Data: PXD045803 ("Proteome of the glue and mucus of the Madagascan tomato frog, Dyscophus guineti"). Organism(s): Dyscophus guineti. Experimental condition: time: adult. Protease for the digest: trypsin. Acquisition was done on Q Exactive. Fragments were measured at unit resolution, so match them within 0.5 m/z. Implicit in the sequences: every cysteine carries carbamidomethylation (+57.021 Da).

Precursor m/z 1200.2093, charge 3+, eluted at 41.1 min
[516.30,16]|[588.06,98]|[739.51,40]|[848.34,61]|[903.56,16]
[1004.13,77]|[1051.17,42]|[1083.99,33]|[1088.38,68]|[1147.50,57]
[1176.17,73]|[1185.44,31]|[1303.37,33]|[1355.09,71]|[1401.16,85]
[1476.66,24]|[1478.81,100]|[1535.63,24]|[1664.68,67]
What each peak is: 516.30 -> y4; 1476.66 -> y13; 848.34 -> y15²⁺ +SM; 903.56 -> y16-H2O²⁺
Potential peptides: {"NTCIQNSWGTEELELESMPFGPGDNFEVEIR": "60%"}